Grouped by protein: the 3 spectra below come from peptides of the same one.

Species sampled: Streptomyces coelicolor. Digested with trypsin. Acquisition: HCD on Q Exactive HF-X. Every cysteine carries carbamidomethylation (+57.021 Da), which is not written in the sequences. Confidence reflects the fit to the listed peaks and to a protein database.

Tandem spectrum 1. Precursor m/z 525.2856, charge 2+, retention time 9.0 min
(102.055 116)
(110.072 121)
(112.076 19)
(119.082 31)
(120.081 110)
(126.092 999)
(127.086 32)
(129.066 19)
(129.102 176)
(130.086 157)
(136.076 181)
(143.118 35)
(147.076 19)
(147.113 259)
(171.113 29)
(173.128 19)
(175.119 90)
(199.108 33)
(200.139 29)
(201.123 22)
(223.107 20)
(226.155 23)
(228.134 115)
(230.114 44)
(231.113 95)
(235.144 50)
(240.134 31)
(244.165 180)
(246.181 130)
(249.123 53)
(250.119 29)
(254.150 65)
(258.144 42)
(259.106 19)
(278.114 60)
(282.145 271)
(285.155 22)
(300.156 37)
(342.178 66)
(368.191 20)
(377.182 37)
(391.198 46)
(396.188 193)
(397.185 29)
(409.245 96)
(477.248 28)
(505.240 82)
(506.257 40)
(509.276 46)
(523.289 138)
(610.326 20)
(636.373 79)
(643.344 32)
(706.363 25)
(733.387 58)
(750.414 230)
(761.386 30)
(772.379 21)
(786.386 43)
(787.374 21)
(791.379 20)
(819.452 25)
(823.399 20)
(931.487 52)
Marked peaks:
mz,ion
102.055,a1
126.092,immonium K(ac)-NH3
129.102,y1-H2O
130.086,y1-NH3
136.076,immonium Y
143.118,immonium K(ac)
147.113,y1
246.181,y2
282.145,b2-H2O
300.156,b2
342.178,internal-NLN
377.182,internal-NYV
391.198,internal-LNY
396.188,b3-H2O
409.245,y3
505.240,internal-NLNY
506.257,y4-NH3
509.276,b4-H2O
523.289,y4
636.373,y5
733.387,y6-NH3
750.414,y6
786.386,b6-H2O
Proposed peptide: EK[Acetyl]NLNYVK - 0.99

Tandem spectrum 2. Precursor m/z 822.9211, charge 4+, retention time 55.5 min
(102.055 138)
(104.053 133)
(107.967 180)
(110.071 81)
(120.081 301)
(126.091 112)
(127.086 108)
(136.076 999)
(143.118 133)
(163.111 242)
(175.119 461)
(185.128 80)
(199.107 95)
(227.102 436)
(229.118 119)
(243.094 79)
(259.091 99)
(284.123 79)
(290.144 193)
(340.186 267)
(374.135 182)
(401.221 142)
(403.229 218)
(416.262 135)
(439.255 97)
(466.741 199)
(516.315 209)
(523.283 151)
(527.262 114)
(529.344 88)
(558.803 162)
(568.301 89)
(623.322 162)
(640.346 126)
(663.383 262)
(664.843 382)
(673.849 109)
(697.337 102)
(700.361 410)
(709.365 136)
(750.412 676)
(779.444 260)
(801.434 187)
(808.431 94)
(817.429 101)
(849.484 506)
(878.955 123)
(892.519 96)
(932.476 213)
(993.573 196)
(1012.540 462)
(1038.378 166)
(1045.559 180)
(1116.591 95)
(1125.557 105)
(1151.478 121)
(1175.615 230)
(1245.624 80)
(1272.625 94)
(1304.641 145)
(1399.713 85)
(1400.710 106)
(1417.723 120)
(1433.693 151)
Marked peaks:
mz,ion
102.055,immonium E
104.053,immonium M
110.071,immonium H
120.081,immonium F
126.091,immonium K(ac)-NH3
136.076,immonium Y
143.118,immonium K(ac)
175.119,y1
185.128,internal-IA
199.107,internal-PE-CO
227.102,internal-PE
229.118,internal-VE
259.091,internal-EE
290.144,y2
340.186,internal-PEI
401.221,b7++
403.229,y3
439.255,internal-PEIV
466.741,b8++
516.315,y4
523.283,b9++
558.803,b10++
568.301,internal-PEIVE
623.322,b11++
663.383,y5
664.843,b12-H2O++
673.849,b12++
697.337,internal-PEIVEE
700.361,b13-H2O++
709.365,b13++
750.412,y6
801.434,b7
849.484,y7
878.955,b16++
932.476,b8
1012.540,y8
1045.559,b9
1116.591,b10
1175.615,y9
1304.641,y10
1399.713,b13-H2O
1400.710,b13-H2O isotope
1417.723,b13
1433.693,y11
Proposed peptide: GHTVHK[Acetyl]VMIAETAPEIVEEYYVSFLLDR - 0.99

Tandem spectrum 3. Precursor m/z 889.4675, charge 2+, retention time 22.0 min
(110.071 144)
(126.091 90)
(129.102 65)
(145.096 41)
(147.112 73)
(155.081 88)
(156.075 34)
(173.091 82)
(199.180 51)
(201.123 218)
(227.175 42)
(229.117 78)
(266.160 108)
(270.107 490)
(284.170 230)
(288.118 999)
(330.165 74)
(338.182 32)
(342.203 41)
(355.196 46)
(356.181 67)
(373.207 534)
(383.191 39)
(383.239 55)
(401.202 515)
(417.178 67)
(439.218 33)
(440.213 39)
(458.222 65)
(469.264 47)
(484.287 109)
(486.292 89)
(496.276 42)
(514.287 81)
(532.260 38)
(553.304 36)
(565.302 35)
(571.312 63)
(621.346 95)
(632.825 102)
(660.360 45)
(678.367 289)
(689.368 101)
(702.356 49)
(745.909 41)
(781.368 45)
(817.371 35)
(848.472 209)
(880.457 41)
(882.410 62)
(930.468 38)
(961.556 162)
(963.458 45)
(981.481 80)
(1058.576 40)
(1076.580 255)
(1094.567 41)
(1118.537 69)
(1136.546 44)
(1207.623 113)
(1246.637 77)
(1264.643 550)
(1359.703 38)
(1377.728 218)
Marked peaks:
mz,ion
110.071,immonium H
126.091,immonium K(ac)-NH3
129.102,y1-H2O
145.096,a2
147.112,y1
155.081,b2-H2O
173.091,b2
199.180,internal-IL-CO
201.123,internal-TV
227.175,internal-IL
229.117,internal-DI
266.160,y2-H2O
270.107,b3-H2O
284.170,y2
288.118,b3
330.165,internal-TDI
338.182,internal-HTV
342.203,internal-DIL
373.207,a4
383.191,b4-H2O
383.239,y3
401.202,b4
417.178,internal-LGMD
484.287,y4
486.292,a5
496.276,b5-H2O
514.287,b5
571.312,b6
621.346,y5
632.825,y11++
660.360,y6-H2O
678.367,y6
689.368,y12++
745.909,y13++
817.371,b8
848.472,y7
880.457,p-H2O++
961.556,y8
1058.576,y9-H2O
1076.580,y9
1207.623,y10
1246.637,y11-H2O
1264.643,y11
1377.728,y12
Proposed peptide: ATDILGMDIK[Acetyl]GHTVHK - 0.99

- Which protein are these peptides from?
  Succinate--CoA ligase [ADP-forming] subunit beta 1 (sucC1, Q9KY56).

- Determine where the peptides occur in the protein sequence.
  ATDILGMDIKGHTVHK (72-87), GHTVHKVMIAETAPEIVEEYYVSFLLDR (82-109), EKNLNYVK (240-247).

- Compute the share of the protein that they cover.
  12%, that is 46 of 394 residues.